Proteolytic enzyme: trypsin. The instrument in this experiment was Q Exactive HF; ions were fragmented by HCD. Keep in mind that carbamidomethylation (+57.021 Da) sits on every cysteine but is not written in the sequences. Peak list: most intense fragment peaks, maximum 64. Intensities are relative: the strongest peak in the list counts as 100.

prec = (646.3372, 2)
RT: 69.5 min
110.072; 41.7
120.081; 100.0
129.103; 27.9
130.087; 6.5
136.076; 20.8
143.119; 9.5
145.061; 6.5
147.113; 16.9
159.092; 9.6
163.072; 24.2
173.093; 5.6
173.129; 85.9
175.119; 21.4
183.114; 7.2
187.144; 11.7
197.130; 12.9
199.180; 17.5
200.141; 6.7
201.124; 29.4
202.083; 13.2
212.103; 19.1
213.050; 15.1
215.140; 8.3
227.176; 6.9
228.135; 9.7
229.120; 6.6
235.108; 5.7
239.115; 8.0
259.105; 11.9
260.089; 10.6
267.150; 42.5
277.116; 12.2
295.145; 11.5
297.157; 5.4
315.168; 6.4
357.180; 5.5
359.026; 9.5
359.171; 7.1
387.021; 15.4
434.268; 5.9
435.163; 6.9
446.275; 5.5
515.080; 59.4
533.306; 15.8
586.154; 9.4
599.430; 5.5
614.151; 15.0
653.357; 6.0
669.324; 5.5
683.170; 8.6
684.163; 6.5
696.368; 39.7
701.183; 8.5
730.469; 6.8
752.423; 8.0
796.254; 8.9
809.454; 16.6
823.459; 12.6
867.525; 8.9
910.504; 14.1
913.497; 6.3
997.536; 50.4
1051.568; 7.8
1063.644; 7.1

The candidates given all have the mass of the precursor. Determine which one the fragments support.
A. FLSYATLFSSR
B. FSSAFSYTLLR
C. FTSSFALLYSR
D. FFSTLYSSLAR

D, which is FFSTLYSSLAR. Matched b and y ions by option: 1 for A, 3 for B, 1 for C and 8 for D.

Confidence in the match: 0.99
Fragment annotation:
m/z 120.08: Imm-F
m/z 136.08: Imm-Y
m/z 175.12: y1
m/z 295.15: b2
m/z 446.28: y4
m/z 533.31: y5
m/z 696.37: y6
m/z 809.45: y7
m/z 910.50: y8
m/z 997.54: y9